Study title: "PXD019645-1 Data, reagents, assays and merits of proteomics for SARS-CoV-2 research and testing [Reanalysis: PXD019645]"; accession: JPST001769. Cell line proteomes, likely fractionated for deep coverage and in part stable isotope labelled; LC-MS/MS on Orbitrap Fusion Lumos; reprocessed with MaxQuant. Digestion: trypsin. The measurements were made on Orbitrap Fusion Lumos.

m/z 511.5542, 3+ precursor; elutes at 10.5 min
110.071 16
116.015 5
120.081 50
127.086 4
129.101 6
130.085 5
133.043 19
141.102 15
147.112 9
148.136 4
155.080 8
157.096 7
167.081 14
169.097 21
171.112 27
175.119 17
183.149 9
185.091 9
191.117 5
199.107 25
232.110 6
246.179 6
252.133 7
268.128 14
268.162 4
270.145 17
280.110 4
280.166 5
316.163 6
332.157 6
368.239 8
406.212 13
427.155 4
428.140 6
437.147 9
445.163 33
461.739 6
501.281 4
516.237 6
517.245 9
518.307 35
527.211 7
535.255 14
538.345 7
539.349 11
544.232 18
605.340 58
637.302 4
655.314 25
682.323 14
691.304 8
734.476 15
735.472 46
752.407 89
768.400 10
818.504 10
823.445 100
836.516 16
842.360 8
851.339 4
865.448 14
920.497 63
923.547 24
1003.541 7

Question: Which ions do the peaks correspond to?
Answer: 147.112 [y1] | 246.179 [y2] | 406.212 [y3] | 535.255 [y4] | 268.128 [y4^2+] | 682.323 [y5] | 842.360 [y6] | 445.163 [b3] | 544.232 [b4] | 691.304 [b5] | 851.339 [b6] | 129.101 [y1-H2O] | 130.085 [y1-NH3] | 517.245 [y4-H2O] | 427.155 [b3-H2O] | 133.043 [a1] | 280.110 [a2] | 516.237 [a4] | 437.147 [int(C(cam)FE)] | 110.071 [imm. H] | 120.081 [imm. F]

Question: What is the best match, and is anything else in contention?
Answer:
1. C(cam)FHVFC(cam)FEC(cam)VK	99%
Probable second peptide in the scan: TPAFSPFVR [z=2] - 175.119 [y1] | 199.107 [b2] | 270.145 [b3] | 518.307 [y4] | 605.340 [y5] | 752.407 [y6] | 823.445 [y7] | 920.497 [y8]